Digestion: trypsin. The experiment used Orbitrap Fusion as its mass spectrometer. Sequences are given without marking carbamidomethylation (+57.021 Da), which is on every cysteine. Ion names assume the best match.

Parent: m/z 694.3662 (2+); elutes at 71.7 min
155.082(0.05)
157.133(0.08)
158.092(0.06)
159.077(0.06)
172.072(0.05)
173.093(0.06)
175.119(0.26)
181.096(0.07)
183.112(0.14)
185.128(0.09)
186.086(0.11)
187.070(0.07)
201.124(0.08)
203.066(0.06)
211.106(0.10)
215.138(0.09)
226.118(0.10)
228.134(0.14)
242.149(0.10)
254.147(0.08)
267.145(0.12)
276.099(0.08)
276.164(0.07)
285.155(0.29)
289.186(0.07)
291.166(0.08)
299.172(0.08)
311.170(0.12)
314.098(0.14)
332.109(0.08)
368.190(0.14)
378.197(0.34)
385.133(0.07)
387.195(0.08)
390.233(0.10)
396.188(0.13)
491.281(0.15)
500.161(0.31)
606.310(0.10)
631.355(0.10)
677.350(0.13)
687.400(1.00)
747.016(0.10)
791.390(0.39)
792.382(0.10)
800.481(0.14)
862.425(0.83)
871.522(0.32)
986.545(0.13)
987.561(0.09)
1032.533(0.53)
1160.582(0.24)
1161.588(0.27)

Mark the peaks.
y3 +GSK: 291.166
y4 +S: 378.197
y5 +L: 491.281
y6 +D: 606.310
y7 +A: 677.350
y8 +N: 791.390
y9 +A: 862.425
y11 +GL: 1032.533
y13 +GA: 1160.582
b2 +LN: 228.134
b3 +G: 285.155
y8-H2O(2+): 387.195
b2-NH3: 211.106
b3-H2O: 267.145
b5-NH3: 396.188
internal LA-CO: 157.133
internal AN-CO: 158.092
internal AD-CO: 159.077
internal NG: 172.072
internal LS-H2O: 183.112
internal LA: 185.128
internal AN: 186.086
internal AD: 187.070
internal LS: 201.124
internal AGL: 242.149
internal LAN: 299.172
y13 13C: 1161.588

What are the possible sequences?
#1 LNGAGLANADLSGSK	almost certain